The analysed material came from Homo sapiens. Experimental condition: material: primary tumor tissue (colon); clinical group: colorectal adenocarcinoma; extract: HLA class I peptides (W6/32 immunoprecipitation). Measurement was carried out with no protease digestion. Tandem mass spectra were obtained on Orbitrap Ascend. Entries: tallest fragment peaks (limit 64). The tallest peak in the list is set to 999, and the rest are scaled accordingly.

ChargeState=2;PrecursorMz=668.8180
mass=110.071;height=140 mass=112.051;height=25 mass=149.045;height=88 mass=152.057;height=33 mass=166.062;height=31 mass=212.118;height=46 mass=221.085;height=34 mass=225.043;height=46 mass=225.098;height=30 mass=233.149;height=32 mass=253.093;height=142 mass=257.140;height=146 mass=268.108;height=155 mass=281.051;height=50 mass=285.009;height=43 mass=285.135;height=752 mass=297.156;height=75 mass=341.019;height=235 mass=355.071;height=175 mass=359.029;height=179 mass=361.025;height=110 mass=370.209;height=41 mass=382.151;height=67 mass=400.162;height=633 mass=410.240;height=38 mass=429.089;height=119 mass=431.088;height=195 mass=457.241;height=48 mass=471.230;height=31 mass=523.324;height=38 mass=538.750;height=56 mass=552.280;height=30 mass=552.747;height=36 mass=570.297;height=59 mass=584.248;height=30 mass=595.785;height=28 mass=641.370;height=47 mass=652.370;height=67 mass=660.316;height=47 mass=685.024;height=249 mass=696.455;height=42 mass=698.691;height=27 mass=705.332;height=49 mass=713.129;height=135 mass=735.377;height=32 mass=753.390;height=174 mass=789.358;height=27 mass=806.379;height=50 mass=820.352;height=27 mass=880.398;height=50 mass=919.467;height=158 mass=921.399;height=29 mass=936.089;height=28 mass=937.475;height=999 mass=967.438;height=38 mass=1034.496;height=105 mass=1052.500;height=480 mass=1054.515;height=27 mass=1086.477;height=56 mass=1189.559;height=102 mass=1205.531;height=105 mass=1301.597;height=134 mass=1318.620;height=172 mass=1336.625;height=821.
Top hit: FHDPSPAQSHTL
Certainty: near certain, 99%
Mods: none
Molecular formula: C59H85N17O19
Theoretical neutral mass: 1335.6208 Da
Intensity explained: 63%
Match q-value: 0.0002
Protein match: Neuroepithelial cell-transforming gene 1 protein (NET1, Q7Z628)
Protein positions: 470-481
Measured neutral mass: 1335.621 Da
Ion assignments:
mass=110.071;height=140 [H immonium] mass=112.051;height=25 [unassigned] mass=149.045;height=88 [unassigned] mass=152.057;height=33 [unassigned] mass=166.062;height=31 [unassigned] mass=212.118;height=46 [unassigned] mass=221.085;height=34 [unassigned] mass=225.043;height=46 [unassigned] mass=225.098;height=30 [internal-SH] mass=233.149;height=32 [y2] mass=253.093;height=142 [internal-HD] mass=257.140;height=146 [a2] mass=268.108;height=155 [unassigned] mass=281.051;height=50 [unassigned] mass=285.009;height=43 [unassigned] mass=285.135;height=752 [b2] mass=297.156;height=75 [internal-PAQ] mass=341.019;height=235 [unassigned] mass=355.071;height=175 [unassigned] mass=359.029;height=179 [unassigned] mass=361.025;height=110 [unassigned] mass=370.209;height=41 [y3] mass=382.151;height=67 [b3-H2O] mass=400.162;height=633 [b3] mass=410.240;height=38 [unassigned] mass=429.089;height=119 [unassigned] mass=431.088;height=195 [unassigned] mass=457.241;height=48 [y4] mass=471.230;height=31 [unassigned] mass=523.324;height=38 [unassigned] mass=538.750;height=56 [unassigned] mass=552.280;height=30 [unassigned] mass=552.747;height=36 [b10²⁺] mass=570.297;height=59 [unassigned] mass=584.248;height=30 [b5] mass=595.785;height=28 [unassigned] mass=641.370;height=47 [unassigned] mass=652.370;height=67 [unassigned] mass=660.316;height=47 [unassigned] mass=685.024;height=249 [unassigned] mass=696.455;height=42 [unassigned] mass=698.691;height=27 [unassigned] mass=705.332;height=49 [unassigned] mass=713.129;height=135 [unassigned] mass=735.377;height=32 [y7-H2O] mass=753.390;height=174 [y7] mass=789.358;height=27 [unassigned] mass=806.379;height=50 [unassigned] mass=820.352;height=27 [unassigned] mass=880.398;height=50 [b8] mass=919.467;height=158 [y9-H2O] mass=921.399;height=29 [unassigned] mass=936.089;height=28 [unassigned] mass=937.475;height=999 [y9] mass=967.438;height=38 [unassigned] mass=1034.496;height=105 [y10-H2O] mass=1052.500;height=480 [y10] mass=1054.515;height=27 [unassigned] mass=1086.477;height=56 [b10-H2O] mass=1189.559;height=102 [y11] mass=1205.531;height=105 [b11] mass=1301.597;height=134 [unassigned] mass=1318.620;height=172 [unassigned] mass=1336.625;height=821 [precursor].